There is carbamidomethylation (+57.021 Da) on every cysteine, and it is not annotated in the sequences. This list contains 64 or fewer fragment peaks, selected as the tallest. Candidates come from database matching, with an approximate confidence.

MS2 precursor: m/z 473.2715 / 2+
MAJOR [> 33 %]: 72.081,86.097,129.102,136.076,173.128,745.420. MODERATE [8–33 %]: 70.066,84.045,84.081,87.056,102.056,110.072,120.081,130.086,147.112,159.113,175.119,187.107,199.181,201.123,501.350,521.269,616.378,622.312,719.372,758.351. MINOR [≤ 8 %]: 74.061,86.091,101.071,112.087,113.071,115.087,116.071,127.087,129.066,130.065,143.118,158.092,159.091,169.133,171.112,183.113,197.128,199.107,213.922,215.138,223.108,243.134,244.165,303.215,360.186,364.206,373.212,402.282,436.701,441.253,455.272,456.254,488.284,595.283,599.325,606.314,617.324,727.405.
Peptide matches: {"SLEDVVRK": "secure, 99%"}
Mods: none; Molecular formula: C40H72N12O14; Calculated monoisotopic mass: 944.5291 Da; Bonds covered: 6 of 7; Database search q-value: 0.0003; From protein: Eukaryotic translation initiation factor 3 subunit A (DPMN_164992, A0A9D4EW33); Location: 85-92; Neutral mass: 944.528 Da; Residues the ladder does not order: S1-L2
Peak annotations: 147.112 is y1; 303.215 is y2; 402.282 is y3; 501.350 is y4; 616.378 is y5; 745.420 is y6; 373.212 is y6^2+; 201.123 is b2; 129.102 is y1-H2O; 130.086 is y1-NH3; 727.405 is y6-H2O; 364.206 is y6-H2O^2+; 183.113 is b2-H2O; 173.128 is a2; 215.138 is int. LE-CO; 243.134 is int. LE; 72.081 is V immonium; 84.045 is E-H2O immonium; 84.081 is K-NH3 immonium; 86.097 is L/I immonium; 102.056 is E immonium; 112.087 is R-NH3 immonium

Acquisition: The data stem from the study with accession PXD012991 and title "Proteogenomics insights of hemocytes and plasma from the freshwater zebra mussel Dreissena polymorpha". Species: Dreissena polymorpha. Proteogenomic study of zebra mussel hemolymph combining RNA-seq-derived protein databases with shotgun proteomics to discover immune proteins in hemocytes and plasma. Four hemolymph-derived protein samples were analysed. Cleaved with trypsin. Instrument | Q Exactive.